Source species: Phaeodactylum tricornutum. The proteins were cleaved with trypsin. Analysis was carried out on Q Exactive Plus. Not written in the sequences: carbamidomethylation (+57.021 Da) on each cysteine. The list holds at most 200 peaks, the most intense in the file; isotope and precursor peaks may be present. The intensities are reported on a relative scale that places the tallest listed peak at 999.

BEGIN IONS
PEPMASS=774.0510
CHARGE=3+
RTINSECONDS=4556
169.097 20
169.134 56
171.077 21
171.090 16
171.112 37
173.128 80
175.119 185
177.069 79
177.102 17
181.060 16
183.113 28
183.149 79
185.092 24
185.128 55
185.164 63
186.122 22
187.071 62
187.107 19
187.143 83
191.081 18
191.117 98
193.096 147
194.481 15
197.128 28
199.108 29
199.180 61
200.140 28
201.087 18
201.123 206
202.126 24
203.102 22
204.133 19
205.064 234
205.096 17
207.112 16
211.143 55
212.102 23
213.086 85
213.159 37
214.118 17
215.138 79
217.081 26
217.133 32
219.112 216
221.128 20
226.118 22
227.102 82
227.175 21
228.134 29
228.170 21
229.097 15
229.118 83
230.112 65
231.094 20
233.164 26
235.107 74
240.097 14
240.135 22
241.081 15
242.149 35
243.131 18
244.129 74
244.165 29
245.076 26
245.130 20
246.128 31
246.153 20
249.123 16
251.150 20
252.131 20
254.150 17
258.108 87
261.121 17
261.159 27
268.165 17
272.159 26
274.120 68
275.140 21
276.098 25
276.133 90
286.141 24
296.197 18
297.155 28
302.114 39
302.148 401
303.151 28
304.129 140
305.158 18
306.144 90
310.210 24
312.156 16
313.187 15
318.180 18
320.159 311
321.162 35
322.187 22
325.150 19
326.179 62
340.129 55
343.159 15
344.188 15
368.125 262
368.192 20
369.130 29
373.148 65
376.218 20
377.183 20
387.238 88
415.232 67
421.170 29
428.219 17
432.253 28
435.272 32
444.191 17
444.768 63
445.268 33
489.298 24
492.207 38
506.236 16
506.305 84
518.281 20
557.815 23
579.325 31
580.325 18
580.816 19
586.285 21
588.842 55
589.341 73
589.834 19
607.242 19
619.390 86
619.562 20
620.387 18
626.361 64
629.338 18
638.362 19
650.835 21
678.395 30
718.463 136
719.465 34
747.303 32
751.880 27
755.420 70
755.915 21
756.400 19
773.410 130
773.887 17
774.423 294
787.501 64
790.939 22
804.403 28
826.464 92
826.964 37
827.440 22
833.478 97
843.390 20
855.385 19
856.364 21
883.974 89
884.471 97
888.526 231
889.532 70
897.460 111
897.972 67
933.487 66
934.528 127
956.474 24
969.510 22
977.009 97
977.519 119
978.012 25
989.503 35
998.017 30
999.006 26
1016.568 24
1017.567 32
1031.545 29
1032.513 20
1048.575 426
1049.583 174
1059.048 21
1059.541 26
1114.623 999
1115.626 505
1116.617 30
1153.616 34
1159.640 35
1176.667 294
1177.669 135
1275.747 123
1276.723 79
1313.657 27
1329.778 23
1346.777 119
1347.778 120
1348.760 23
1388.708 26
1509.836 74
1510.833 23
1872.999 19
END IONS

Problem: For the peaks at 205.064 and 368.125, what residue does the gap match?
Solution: A gap of 163.061 fits tyrosine (Y), residue mass 163.063.

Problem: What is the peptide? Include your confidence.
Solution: M(+15.99)GYWDAAYAVKNTDVLALFR
Estimated probability: 99%

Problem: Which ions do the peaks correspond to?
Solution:
- y9, 1048.575
- y10, 1176.667
- b3, 368.125
- b2, 205.064
- y1, 175.119
- y9 isotope, 1049.583
- b3-CH4SO, 304.129
- y6, 718.463
- y10 isotope, 1177.669
- y8, 934.528
- y11, 1275.747
- y12 isotope, 1347.778
- y12, 1346.777
- y17++ isotope, 977.519
- y7, 833.478
- y16++ isotope, 884.471
- y17++, 977.009
- y15++, 826.464
- int AAY, 306.144
- y16++, 883.974
- int DAA, 258.108
- y5, 619.390
- y4, 506.305
- a2, 177.069
- y13, 1509.836
- y10++ isotope, 589.341
- y13++, 755.420
- int WDA, 373.148
- a3, 340.129
- y10++, 588.842
- y15++ isotope, 826.964
- y10-NH3, 1159.640
- y6 isotope, 719.465
- b7-CH4SO, 747.303
- y3, 435.272
- int DAAY, 421.170
- b3 isotope, 369.130
- y9-NH3, 1031.545
- y17++ 2nd isotope, 978.012
- y13 isotope, 1510.833
- y2, 322.187
- y14++, 790.939
- y13++ isotope, 755.915
- int AAYA, 377.183
- y11++, 638.362
- y2-NH3, 305.158